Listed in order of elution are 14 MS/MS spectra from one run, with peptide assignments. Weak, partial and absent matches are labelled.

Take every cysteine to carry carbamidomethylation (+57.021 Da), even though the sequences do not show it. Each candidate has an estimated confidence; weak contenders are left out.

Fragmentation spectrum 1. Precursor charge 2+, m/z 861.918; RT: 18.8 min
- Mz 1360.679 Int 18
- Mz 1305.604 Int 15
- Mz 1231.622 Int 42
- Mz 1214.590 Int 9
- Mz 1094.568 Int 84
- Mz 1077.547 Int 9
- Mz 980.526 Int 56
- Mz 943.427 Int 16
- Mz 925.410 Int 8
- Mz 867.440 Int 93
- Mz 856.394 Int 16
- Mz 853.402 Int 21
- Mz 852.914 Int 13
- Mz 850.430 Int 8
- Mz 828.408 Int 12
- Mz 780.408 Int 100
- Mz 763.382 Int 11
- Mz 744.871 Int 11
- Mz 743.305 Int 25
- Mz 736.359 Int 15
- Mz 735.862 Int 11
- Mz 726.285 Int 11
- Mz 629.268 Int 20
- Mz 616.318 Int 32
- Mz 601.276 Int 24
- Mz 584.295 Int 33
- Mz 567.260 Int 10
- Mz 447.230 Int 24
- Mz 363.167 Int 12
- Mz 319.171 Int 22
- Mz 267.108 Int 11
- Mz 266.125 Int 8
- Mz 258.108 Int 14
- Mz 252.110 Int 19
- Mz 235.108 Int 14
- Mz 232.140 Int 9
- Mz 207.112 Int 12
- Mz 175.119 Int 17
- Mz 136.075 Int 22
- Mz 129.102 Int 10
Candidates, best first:
#1 YAQEHNLSPVHQSGR (99%)
Modifications: none; Formula: C73H111N25O24; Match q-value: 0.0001
What each peak is: 175.119 = y1 | 232.140 = y2 | 319.171 = y3 | 447.230 = y4 | 584.295 = y5 | 780.408 = y7 | 867.440 = y8 | 980.526 = y9 | 1094.568 = y10 | 1231.622 = y11 | 616.318 = y11^2+ | 1360.679 = y12 | 744.871 = y13^2+ | 235.108 = b2 | 363.167 = b3 | 629.268 = b5 | 743.305 = b6 | 856.394 = b7 | 943.427 = b8 | 567.260 = y5-NH3 | 763.382 = y7-NH3 | 1077.547 = y10-NH3 | 1214.590 = y11-NH3 | 735.862 = y13-H2O^2+ | 736.359 = y13-NH3^2+ | 726.285 = b6-NH3 | 925.410 = b8-H2O | 207.112 = a2 | 601.276 = a5 | 852.914 = p-H2O^2+ | 853.402 = p-NH3^2+ | 252.110 = HN internal | 258.108 = QE internal | 266.125 = HQ internal | 267.108 = EH internal | 136.075 = immonium Y

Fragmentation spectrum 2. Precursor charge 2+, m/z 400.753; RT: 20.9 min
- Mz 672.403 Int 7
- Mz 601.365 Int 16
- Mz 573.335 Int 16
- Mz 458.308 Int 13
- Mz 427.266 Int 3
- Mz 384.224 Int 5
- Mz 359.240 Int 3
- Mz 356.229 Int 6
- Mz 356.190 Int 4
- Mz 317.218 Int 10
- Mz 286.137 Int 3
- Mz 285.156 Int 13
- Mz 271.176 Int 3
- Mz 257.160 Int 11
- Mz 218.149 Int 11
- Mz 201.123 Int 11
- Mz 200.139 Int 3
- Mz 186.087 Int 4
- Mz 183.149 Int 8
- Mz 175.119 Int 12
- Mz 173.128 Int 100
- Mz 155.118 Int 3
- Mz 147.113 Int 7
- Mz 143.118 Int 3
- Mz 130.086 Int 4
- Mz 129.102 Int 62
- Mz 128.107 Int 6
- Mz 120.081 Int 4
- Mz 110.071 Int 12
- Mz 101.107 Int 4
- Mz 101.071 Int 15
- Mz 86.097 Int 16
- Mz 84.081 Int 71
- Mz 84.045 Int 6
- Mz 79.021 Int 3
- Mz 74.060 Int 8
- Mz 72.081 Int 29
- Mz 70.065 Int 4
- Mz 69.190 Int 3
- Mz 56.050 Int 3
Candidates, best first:
#1 KVDVAIR (99%)
Modifications: none; Formula: C35H65N11O10; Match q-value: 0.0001
What each peak is: 175.119 = y1 | 359.240 = y3 | 458.308 = y4 | 573.335 = y5 | 672.403 = y6 | 271.176 = y2-NH3 | 101.107 = a1 | 286.137 = DVA internal | 72.081 = immonium V | 84.081 = immonium K-NH3 | 86.097 = immonium L/I

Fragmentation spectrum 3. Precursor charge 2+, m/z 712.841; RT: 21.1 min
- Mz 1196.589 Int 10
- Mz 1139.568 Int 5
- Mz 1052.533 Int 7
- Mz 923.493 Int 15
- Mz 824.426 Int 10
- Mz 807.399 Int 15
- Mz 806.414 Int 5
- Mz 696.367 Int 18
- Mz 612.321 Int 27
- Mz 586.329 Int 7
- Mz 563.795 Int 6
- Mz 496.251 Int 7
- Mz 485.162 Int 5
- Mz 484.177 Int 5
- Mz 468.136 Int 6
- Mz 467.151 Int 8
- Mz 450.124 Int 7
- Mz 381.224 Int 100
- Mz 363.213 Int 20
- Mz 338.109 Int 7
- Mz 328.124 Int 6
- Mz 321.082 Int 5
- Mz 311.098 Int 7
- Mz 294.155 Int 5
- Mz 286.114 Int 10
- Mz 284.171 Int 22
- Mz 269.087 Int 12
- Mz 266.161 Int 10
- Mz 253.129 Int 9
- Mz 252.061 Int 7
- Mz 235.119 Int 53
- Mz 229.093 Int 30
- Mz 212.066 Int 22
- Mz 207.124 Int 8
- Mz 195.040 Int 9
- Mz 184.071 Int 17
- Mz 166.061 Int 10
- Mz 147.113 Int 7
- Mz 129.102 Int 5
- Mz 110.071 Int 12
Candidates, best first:
#1 NNGSEVQSLDPHK (99%)
Modifications: none; Formula: C58H93N19O23; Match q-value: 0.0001
What each peak is: 147.113 = y1 | 284.171 = y2 | 381.224 = y3 | 496.251 = y4 | 696.367 = y6 | 824.426 = y7 | 923.493 = y8 | 1052.533 = y9 | 1139.568 = y10 | 1196.589 = y11 | 229.093 = b2 | 286.114 = b3 | 129.102 = y1-H2O | 266.161 = y2-H2O | 363.213 = y3-H2O | 806.414 = y7-H2O | 807.399 = y7-NH3 | 212.066 = b2-NH3 | 269.087 = b3-NH3 | 484.177 = b5-H2O | 485.162 = b5-NH3 | 207.124 = PH-CO internal | 235.119 = PH internal | 110.071 = immonium H

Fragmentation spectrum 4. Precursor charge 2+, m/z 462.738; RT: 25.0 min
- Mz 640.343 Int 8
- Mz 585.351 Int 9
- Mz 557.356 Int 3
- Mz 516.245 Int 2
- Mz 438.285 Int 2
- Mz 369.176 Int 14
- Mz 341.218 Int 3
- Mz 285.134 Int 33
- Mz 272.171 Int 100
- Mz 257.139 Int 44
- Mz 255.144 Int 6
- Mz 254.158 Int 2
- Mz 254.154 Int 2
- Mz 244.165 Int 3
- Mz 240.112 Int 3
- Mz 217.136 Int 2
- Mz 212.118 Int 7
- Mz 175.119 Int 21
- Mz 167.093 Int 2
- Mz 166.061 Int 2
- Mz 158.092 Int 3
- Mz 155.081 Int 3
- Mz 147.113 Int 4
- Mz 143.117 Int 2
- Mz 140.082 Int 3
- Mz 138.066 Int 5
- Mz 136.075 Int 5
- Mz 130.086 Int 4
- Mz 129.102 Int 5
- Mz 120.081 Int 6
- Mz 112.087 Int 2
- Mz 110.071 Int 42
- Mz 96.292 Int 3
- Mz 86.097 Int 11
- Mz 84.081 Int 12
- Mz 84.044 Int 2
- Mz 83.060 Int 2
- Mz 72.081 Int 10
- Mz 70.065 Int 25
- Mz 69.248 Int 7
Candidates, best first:
#1 HFPGVDPR (90%)
Modifications: none; Formula: C42H61N13O11; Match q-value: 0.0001
What each peak is: 175.119 = y1 | 272.171 = y2 | 640.343 = y6 | 285.134 = b2 | 158.092 = y1-NH3 | 255.144 = y2-NH3 | 257.139 = a2 | 155.081 = PG internal | 369.176 = PGVD internal | 70.065 = immonium P | 72.081 = immonium V | 110.071 = immonium H | 112.087 = immonium R-NH3 | 120.081 = immonium F

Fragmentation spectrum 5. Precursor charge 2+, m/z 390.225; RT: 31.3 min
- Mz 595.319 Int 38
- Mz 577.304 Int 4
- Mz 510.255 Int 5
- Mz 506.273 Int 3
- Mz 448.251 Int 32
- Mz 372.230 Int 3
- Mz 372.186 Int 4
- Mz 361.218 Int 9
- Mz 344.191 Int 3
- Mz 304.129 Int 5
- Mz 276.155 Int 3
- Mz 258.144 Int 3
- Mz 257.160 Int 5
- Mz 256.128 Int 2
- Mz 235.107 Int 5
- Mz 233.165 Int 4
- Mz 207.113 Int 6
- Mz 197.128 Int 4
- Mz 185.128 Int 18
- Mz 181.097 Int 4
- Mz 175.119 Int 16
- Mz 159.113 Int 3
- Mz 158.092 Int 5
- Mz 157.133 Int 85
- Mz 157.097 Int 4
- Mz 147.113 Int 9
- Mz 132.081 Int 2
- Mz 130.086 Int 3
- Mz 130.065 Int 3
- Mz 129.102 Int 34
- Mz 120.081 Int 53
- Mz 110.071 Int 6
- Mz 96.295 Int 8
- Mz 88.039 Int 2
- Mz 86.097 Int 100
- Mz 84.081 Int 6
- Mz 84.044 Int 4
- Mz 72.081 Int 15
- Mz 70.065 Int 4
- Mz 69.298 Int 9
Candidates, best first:
#1 ALFSSVR (99%)
Modifications: none; Formula: C35H58N10O10; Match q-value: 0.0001
What each peak is: 175.119 = y1 | 361.218 = y3 | 448.251 = y4 | 595.319 = y5 | 185.128 = b2 | 158.092 = y1-NH3 | 257.160 = y2-NH3 | 344.191 = y3-NH3 | 577.304 = y5-H2O | 157.133 = a2 | 207.113 = FS-CO internal | 235.107 = FS internal | 72.081 = immonium V | 86.097 = immonium L/I | 120.081 = immonium F

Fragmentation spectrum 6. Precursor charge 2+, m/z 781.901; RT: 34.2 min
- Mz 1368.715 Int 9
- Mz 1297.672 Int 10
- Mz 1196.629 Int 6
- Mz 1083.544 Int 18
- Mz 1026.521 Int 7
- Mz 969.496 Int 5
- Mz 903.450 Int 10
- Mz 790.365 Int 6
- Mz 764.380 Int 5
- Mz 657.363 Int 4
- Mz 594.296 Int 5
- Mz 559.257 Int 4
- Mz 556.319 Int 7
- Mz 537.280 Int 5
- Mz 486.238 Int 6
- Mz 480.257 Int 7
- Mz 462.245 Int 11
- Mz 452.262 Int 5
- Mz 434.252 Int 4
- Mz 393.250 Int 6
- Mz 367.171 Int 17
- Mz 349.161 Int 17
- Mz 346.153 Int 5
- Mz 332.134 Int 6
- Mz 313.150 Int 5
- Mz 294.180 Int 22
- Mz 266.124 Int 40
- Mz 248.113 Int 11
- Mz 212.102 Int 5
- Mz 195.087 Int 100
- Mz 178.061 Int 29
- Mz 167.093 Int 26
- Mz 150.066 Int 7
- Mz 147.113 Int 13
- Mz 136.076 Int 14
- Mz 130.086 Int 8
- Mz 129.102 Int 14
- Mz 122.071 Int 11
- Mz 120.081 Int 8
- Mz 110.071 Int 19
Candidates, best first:
#1 GHATLGGPNTTYVFK (99%)
Modifications: none; Formula: C71H107N19O21; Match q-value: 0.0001
What each peak is: 147.113 = y1 | 294.180 = y2 | 393.250 = y3 | 556.319 = y4 | 657.363 = y5 | 969.496 = y8 | 1026.521 = y9 | 1083.544 = y10 | 1196.629 = y11 | 1297.672 = y12 | 1368.715 = y13 | 195.087 = b2 | 266.124 = b3 | 367.171 = b4 | 480.257 = b5 | 537.280 = b6 | 594.296 = b7 | 129.102 = y1-H2O | 130.086 = y1-NH3 | 248.113 = b3-H2O | 349.161 = b4-H2O | 462.245 = b5-H2O | 167.093 = a2 | 452.262 = a5 | 212.102 = PN internal | 313.150 = PNT internal | 110.071 = immonium H | 120.081 = immonium F | 136.076 = immonium Y

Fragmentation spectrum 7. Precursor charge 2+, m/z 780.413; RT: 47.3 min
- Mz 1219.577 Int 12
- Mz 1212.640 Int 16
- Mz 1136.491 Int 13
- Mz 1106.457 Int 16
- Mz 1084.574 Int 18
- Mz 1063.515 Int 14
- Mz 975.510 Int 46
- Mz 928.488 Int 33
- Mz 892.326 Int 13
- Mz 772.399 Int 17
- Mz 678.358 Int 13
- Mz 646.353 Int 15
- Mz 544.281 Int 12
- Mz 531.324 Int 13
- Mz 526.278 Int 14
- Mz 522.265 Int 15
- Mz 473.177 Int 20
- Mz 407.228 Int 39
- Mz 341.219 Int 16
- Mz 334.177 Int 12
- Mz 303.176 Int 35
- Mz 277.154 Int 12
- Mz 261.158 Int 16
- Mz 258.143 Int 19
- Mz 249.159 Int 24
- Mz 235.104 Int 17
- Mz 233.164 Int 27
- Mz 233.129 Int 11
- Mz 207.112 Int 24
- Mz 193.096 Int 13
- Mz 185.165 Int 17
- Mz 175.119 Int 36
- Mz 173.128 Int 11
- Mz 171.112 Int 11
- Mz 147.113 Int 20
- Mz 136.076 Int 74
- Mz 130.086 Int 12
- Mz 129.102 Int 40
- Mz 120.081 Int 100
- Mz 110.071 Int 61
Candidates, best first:
#1 FSLGAGVGVVEHPYK (99%)
Modifications: none; Formula: C73H110N18O20; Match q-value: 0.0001
What each peak is: 147.113 = y1 | 407.228 = y3 | 544.281 = y4 | 772.399 = y6 | 928.488 = y8 | 1084.574 = y10 | 1212.640 = y12 | 235.104 = b2 | 129.102 = y1-H2O | 130.086 = y1-NH3 | 526.278 = y4-H2O | 207.112 = a2 | 171.112 = LG internal | 258.143 = SLG internal | 110.071 = immonium H | 120.081 = immonium F | 136.076 = immonium Y

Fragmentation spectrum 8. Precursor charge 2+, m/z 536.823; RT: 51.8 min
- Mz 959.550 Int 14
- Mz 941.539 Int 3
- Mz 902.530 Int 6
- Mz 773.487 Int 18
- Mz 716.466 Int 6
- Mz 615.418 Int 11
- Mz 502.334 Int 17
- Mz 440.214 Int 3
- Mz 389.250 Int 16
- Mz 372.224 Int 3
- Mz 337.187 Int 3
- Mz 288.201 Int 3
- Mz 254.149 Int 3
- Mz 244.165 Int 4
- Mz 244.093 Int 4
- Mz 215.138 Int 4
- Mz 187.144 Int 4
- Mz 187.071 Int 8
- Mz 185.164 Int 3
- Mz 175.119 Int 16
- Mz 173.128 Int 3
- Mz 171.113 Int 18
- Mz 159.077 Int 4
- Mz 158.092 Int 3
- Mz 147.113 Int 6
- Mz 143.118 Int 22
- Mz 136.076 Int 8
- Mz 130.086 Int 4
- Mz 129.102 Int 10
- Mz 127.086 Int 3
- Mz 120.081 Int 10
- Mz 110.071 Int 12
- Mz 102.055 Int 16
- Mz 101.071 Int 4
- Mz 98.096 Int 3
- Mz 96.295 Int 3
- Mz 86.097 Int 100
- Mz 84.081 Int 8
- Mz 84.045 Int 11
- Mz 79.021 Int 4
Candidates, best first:
#1 LGEGTLITLR (99%)
Modifications: none; Formula: C47H85N13O15; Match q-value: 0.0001
What each peak is: 175.119 = y1 | 288.201 = y2 | 389.250 = y3 | 502.334 = y4 | 615.418 = y5 | 716.466 = y6 | 773.487 = y7 | 902.530 = y8 | 959.550 = y9 | 171.113 = b2 | 158.092 = y1-NH3 | 372.224 = y3-NH3 | 941.539 = y9-H2O | 440.214 = b5-H2O | 143.118 = a2 | 159.077 = GT internal | 187.071 = GE internal | 187.144 = TL-CO internal | 215.138 = TL internal | 244.093 = GEG internal | 84.045 = immonium E-H2O | 86.097 = immonium L/I | 102.055 = immonium E

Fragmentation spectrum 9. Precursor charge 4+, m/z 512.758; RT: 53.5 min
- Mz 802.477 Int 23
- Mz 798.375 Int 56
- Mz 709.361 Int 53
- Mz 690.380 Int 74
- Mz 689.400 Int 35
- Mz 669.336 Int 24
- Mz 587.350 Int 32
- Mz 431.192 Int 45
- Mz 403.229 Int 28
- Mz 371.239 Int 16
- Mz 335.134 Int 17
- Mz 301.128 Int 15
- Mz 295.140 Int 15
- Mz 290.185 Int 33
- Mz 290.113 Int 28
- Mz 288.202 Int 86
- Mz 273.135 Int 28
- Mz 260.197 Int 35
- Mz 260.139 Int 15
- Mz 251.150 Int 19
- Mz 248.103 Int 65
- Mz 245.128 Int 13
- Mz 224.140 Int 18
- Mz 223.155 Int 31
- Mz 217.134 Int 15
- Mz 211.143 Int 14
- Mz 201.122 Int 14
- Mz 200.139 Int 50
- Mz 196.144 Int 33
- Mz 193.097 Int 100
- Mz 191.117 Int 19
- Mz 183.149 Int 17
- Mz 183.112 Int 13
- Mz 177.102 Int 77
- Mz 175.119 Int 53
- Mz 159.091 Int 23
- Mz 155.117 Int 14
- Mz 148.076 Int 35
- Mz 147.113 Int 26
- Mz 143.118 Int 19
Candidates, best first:
#1 NWIDKEEYPQSAAIDLR (90%)
Modifications: none; Formula: C91H138N24O30; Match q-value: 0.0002
What each peak is: 175.119 = y1 | 288.202 = y2 | 403.229 = y3 | 587.350 = y5 | 301.128 = b2 | 273.135 = a2 | 159.091 = immonium W

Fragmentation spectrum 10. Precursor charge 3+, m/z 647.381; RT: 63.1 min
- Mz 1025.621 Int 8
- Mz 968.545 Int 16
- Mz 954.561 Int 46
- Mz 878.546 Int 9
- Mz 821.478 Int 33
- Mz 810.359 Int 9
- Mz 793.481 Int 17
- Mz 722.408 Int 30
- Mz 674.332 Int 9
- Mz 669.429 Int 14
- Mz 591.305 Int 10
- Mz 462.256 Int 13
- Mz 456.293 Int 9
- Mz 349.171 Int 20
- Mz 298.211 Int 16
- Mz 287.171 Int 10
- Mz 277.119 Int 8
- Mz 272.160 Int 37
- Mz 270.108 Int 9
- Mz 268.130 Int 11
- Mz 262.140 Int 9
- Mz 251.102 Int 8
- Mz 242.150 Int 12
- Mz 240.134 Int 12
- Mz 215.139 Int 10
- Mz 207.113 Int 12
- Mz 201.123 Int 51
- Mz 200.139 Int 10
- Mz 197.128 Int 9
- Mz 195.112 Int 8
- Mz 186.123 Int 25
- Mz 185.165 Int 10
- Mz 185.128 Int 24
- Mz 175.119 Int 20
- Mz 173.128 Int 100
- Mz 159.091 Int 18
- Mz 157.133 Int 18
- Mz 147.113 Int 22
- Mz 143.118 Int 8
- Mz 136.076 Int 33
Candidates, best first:
#1 SIALLAMTGKPTSPLGLAAK (90%)
Modifications: none; Formula: C87H154N22O25S; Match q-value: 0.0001
What each peak is: 147.113 = y1 | 669.429 = y7 | 954.561 = y10 | 201.123 = b2 | 272.160 = b3 | 200.139 = y2-H2O | 173.128 = a2 | 242.150 = GLA internal | 287.171 = TGK internal | 298.211 = IAL internal

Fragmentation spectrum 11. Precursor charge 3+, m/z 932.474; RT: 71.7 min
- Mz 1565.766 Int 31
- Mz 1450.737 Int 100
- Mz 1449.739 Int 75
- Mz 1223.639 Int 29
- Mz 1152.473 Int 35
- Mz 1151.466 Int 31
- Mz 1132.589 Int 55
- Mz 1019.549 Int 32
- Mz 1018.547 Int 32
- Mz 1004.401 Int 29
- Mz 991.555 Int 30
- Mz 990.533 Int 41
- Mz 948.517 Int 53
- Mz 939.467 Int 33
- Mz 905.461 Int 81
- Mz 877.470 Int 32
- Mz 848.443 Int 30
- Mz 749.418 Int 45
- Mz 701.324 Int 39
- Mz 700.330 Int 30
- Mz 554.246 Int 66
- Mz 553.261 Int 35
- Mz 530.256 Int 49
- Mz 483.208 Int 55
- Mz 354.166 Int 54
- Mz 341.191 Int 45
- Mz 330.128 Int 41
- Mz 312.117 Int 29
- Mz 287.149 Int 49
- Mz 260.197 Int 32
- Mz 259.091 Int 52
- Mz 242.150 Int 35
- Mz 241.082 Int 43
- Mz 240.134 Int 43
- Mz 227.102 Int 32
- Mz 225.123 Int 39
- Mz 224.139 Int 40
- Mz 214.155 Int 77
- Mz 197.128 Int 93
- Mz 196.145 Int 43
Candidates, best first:
#1 QLEEAFVSAQKDPEFQAQFNDLLK (90%)
Modifications: none; Formula: C126H191N31O41; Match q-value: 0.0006
What each peak is: 260.197 = y2 | 749.418 = y6 | 877.470 = y7 | 948.517 = y8 | 1223.639 = y10 | 1449.739 = y12 | 242.150 = b2 | 224.139 = b2-H2O | 225.123 = b2-NH3 | 354.166 = b3-NH3 | 483.208 = b4-NH3 | 553.261 = b5-H2O | 554.246 = b5-NH3 | 700.330 = b6-H2O | 214.155 = a2 | 227.102 = PE internal | 241.082 = EE-H2O internal | 259.091 = EE internal | 312.117 = EEA-H2O internal | 330.128 = EEA internal | 701.324 = PEFQAQ internal | 1450.737 = y12 M+1

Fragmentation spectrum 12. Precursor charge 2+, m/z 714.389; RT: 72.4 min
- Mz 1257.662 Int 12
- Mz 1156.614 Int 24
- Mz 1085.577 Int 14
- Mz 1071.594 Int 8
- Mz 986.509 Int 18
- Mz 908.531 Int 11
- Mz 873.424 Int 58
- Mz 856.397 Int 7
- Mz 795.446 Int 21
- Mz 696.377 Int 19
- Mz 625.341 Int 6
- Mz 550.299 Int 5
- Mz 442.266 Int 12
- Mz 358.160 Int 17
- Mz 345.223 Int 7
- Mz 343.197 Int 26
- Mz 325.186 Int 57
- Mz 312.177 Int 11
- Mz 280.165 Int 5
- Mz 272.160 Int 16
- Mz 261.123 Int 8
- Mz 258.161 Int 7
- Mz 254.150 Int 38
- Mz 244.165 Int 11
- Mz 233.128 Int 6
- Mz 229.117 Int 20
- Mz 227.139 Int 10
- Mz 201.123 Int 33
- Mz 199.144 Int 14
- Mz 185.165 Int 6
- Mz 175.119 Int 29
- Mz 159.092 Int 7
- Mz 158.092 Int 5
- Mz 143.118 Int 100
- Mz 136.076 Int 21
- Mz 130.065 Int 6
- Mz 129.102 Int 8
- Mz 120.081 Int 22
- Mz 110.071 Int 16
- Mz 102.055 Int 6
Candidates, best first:
#1 WVLVELGGNDGLR (50%)
What each peak is: 175.119 = y1 | 345.223 = y3 | 158.092 = y1-NH3 | 258.161 = a2 | 102.055 = immonium E | 159.092 = immonium W
Probably mixed in: DLEYLVALAEHR, 2+, precursor 714.88. Ions: 229.117 = b2 | 312.177 = y2 | 358.160 = b3 | 625.341 = y5 | 696.377 = y6 | 795.446 = y7 | 908.531 = y8 | 1071.594 = y9

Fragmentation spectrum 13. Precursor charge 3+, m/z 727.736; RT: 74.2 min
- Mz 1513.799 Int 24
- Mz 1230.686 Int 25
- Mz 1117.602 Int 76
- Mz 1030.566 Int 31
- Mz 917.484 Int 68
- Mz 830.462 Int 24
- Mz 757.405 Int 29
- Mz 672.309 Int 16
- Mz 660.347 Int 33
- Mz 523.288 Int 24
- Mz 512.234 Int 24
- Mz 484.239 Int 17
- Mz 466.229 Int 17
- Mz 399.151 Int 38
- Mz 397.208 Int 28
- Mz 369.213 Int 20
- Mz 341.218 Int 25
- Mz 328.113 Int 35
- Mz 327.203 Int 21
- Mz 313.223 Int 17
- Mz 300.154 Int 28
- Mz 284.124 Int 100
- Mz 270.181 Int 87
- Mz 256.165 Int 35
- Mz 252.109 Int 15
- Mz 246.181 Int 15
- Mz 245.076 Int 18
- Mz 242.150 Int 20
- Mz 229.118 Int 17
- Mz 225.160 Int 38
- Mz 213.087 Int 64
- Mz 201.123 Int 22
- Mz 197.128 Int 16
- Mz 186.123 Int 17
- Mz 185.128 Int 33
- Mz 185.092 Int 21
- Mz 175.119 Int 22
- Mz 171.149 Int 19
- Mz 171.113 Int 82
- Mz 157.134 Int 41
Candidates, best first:
#1 LGVVALDPDALSISGLHNYVK (99%)
Modifications: none; Formula: C99H161N25O30; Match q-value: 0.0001
What each peak is: 246.181 = y2 | 523.288 = y4 | 660.347 = y5 | 917.484 = y8 | 1030.566 = y9 | 1117.602 = y10 | 1230.686 = y11 | 1513.799 = y14 | 757.405 = y14^2+ | 171.113 = b2 | 270.181 = b3 | 256.165 = GVV internal | 284.124 = PDA internal | 300.154 = ALD internal | 327.203 = GVVA internal | 328.113 = DPD internal | 397.208 = ALDP internal | 399.151 = DPDA internal | 484.239 = PDALS internal

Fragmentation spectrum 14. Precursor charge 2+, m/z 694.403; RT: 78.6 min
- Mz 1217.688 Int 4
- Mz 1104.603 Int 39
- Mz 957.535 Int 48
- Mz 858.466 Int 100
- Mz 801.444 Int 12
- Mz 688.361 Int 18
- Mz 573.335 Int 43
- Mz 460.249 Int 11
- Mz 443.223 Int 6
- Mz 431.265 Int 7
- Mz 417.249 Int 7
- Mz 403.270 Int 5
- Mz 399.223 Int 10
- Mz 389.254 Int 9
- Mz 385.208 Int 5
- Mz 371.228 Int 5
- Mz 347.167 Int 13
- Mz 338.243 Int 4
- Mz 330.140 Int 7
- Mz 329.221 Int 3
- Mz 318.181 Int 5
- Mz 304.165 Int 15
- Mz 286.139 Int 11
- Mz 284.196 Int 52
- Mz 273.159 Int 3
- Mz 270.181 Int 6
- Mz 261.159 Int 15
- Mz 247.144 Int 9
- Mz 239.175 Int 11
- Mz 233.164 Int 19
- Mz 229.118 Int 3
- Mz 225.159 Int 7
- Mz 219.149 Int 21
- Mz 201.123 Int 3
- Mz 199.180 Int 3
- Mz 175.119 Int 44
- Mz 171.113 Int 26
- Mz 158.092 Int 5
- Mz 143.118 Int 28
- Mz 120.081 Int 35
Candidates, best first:
#1 GLIFVGLDIIGDR (99%)
Modifications: none; Formula: C64H106N16O18; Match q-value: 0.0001
What each peak is: 175.119 = y1 | 347.167 = y3 | 460.249 = y4 | 573.335 = y5 | 688.361 = y6 | 801.444 = y7 | 858.466 = y8 | 957.535 = y9 | 1104.603 = y10 | 1217.688 = y11 | 171.113 = b2 | 284.196 = b3 | 431.265 = b4 | 158.092 = y1-NH3 | 330.140 = y3-NH3 | 443.223 = y4-NH3 | 143.118 = a2 | 403.270 = a4 | 201.123 = LD-CO internal | 219.149 = FV-CO internal | 229.118 = LD internal | 233.164 = IF-CO internal | 247.144 = FV internal | 261.159 = IF internal | 270.181 = VGL internal | 286.139 = GLD internal | 304.165 = FVG internal | 385.208 = VGLD internal | 399.223 = GLDI internal | 417.249 = IFVG internal | 120.081 = immonium F

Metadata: The sample was obtained from Escherichia coli. enzyme=trypsin. Data were collected with HCD fragmentation on Q Exactive.